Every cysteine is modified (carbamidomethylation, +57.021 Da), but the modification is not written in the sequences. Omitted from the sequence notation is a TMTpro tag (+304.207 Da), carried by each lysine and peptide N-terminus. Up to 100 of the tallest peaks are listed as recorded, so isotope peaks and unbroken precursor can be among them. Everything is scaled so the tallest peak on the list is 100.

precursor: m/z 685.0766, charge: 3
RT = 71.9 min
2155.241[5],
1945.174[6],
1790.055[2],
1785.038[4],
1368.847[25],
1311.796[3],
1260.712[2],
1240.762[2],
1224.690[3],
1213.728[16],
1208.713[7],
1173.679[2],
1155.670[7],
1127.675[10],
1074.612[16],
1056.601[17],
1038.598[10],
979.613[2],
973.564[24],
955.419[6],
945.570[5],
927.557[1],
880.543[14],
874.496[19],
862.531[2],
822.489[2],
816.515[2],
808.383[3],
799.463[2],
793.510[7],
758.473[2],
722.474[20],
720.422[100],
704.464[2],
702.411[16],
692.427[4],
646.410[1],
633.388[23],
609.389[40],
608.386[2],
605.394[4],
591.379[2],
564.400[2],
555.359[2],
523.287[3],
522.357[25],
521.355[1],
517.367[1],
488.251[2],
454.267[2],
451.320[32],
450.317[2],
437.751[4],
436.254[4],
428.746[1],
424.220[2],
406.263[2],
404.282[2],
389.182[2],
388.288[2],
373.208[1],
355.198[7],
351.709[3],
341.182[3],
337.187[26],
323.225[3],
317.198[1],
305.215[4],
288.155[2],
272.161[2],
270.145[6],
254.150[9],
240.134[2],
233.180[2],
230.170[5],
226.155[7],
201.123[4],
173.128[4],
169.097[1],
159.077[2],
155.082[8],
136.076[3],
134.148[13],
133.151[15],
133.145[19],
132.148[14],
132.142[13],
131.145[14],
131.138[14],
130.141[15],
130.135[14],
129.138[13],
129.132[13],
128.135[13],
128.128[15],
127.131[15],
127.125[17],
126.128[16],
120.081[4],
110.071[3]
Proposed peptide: TNLSPGVTVSALSAK (confident)
Error: +0.2 ppm | Intensity explained: 77% | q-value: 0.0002 | Species: Rattus norvegicus | Measured neutral mass: 2052.208 Da
Marked peaks:
- y1, 451.320
- y2, 522.357
- y3, 609.389
- y4, 722.474
- y5, 793.510
- y6, 880.543
- y7, 979.613
- b1, 406.263
- b3, 633.388
- b4, 720.422
- b6, 874.496
- b7, 973.564
- b8, 1074.612
- b9, 1173.679
- b10, 1260.712
- y3-H2O, 591.379
- y4-H2O, 704.464
- y6-H2O, 862.531
- b4-H2O, 702.411
- b5-H2O, 799.463
- b8-H2O, 1056.601
- b9-H2O, 1155.670
- a3, 605.394
- a4, 692.427
- a7, 945.570
- internal-PG, 155.082
- internal-SA, 159.077
- internal-LS-CO, 173.128
- internal-LS, 201.123
- internal-PGV, 254.150
- internal-TVS-H2O, 270.145
- internal-SAL, 272.161
- internal-TVS, 288.155
- internal-SPGV, 341.182
- internal-LSPG, 355.198
- internal-PGVTV, 454.267
- intact tag, 305.215
- reporter, 126.128
- reporter, 127.125
- reporter, 127.131
- reporter, 128.128
- reporter, 128.135
- reporter, 129.132
- reporter, 129.138
- reporter, 130.135
- reporter, 130.141
- reporter, 131.138
- reporter, 131.145
- reporter, 132.142
- reporter, 132.148
- reporter, 133.145
- reporter, 133.151
- reporter, 134.148

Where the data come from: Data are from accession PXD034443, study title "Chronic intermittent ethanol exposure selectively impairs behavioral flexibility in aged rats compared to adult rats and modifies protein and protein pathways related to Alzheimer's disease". The biological source of the sample is Rattus norvegicus. Sample conditions: material: hippocampus; time: young adult (8 weeks old at start); tmt mix: ethanol gavage and water gavage rats; fraction: 13. The protease used was trypsin. MS instrument: Q Exactive HF.